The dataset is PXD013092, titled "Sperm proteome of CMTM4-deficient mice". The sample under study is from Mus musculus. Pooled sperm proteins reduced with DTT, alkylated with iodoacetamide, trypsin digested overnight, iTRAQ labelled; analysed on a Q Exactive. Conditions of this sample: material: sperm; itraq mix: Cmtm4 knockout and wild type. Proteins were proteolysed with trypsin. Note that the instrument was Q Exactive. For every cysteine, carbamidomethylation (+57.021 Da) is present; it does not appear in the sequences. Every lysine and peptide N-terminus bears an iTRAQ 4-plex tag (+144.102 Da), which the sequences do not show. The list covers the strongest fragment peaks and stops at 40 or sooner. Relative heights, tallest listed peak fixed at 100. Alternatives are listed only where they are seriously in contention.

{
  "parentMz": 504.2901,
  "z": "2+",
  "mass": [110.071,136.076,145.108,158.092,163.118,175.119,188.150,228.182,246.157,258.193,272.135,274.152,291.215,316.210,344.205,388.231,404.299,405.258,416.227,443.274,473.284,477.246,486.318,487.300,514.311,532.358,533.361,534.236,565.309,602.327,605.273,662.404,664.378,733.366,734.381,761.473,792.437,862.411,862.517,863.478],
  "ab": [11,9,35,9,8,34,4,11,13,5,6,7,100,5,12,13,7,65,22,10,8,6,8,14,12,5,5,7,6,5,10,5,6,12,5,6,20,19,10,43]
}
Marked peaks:
175.119  y1+
565.309  y5+
664.378  y6+
792.437  y8+
344.205  b3+
443.274  b4+
514.311  b5+
158.092  y1-NH3+
477.246  y4-NH3+
188.150  a1+
316.210  a3+
486.318  a5+
136.076  immonium Y
145.108  cleaved tag
Match: AGAVAYGVR
Probability correct: 99%
Modified residues: only the fixed ones | Elemental formula: C42[13C]3H74N13[15N]O12 | Calculated monoisotopic mass: 1006.5682 Da | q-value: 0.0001 | Protein: Prohibitin-2 (Phb2, O35129) | Location: 29-37 | Taxon: Mus musculus | Peptide ends: one end was not made by the enzyme | Order not fixed by the main ion series: G2-A3, Y6-V8